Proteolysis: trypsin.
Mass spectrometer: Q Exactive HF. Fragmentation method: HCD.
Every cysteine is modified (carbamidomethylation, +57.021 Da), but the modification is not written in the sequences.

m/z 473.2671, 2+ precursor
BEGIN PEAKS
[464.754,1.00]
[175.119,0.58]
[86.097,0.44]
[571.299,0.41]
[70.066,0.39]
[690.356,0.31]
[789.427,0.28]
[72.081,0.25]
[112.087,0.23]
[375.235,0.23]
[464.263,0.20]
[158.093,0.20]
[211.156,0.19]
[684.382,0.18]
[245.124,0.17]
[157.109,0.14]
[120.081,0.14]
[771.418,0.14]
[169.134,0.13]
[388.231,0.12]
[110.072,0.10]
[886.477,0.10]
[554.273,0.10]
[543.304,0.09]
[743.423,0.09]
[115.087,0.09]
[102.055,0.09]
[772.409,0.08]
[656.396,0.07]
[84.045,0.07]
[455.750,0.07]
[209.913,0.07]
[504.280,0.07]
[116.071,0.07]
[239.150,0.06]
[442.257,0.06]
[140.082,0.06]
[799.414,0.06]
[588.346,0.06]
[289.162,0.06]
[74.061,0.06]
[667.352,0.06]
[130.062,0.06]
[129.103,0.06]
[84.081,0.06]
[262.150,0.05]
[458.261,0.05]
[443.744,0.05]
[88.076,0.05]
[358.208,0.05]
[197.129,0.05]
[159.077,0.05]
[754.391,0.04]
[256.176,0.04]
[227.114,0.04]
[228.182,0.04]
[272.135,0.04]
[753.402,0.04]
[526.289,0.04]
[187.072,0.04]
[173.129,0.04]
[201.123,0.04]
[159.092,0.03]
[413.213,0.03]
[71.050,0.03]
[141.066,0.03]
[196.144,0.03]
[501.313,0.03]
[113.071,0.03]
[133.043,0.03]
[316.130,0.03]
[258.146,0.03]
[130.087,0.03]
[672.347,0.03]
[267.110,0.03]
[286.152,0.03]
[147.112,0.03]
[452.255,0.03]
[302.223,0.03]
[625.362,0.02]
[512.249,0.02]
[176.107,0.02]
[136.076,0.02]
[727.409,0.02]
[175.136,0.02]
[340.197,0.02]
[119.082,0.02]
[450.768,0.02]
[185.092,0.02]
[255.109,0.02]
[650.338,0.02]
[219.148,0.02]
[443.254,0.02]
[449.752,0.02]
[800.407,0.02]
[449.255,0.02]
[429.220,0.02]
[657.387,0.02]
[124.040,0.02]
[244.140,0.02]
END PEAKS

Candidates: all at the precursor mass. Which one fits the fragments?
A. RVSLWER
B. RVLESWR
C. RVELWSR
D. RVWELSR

RVWELSR, labeled D. Matched b and y ions by option: 5 for A, 5 for B, 7 for C and 12 for D.

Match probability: 99%
Fragment matches: 72.081 (immonium V); 84.045 (immonium E-H2O); 86.097 (immonium L/I); 102.055 (immonium E); 112.087 (immonium R-NH3); 157.109 (y1-H2O); 158.093 (y1-NH3); 159.092 (immonium W); 173.129 (LS-CO internal); 175.119 (y1); 201.123 (LS internal); 228.182 (a2); 239.150 (b2-NH3); 244.140 (y2-H2O); 245.124 (y2-NH3); 256.176 (b2); 262.150 (y2); 286.152 (b4^2+); 316.130 (WE internal); 358.208 (y3-NH3); 375.235 (y3); 442.257 (b3); 464.263 (parent-H2O^2+); 464.754 (parent-NH3^2+); 504.280 (y4); 543.304 (a4); 554.273 (b4-NH3); 571.299 (b4); 667.352 (b5-NH3); 672.347 (y5-H2O); 684.382 (b5); 690.356 (y5); 743.423 (a6); 753.402 (b6-H2O); 754.391 (b6-NH3); 771.418 (b6); 772.409 (y6-NH3); 789.427 (y6)